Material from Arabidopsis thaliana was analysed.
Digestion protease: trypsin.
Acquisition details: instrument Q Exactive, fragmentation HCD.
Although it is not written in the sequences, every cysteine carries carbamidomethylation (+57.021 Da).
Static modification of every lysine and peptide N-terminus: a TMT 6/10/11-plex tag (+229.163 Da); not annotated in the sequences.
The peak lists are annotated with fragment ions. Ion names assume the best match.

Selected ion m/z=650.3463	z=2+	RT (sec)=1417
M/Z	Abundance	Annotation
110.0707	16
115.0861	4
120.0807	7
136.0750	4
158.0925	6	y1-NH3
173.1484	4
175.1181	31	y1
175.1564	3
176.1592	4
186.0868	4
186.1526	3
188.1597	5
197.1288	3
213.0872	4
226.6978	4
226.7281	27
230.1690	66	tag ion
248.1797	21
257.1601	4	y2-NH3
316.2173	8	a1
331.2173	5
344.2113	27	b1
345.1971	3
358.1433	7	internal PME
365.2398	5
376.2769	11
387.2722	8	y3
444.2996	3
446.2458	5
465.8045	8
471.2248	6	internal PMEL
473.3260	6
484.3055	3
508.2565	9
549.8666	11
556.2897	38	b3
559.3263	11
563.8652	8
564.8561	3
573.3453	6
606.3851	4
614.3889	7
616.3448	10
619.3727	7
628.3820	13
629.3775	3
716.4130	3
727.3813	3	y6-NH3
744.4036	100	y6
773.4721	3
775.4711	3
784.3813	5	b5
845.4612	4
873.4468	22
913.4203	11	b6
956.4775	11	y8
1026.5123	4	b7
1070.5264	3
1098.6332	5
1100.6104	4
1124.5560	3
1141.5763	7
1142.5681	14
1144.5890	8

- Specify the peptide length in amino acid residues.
  The peptide is 9 residues long.

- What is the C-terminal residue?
  Arginine, R.

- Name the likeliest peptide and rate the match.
  NPDPMELVR
How sure: 0.99
Other contenders: none close

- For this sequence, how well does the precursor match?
  Compared with the calculated m/z (650.3501), the error amounts to -5.8 ppm.

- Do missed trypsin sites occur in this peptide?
  No missed cleavages.

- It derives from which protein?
  Argininosuccinate lyase, chloroplastic (At5g10920, Q9LEU8), residues 341 to 349; the same sequence is also encoded elsewhere (other genes: 2).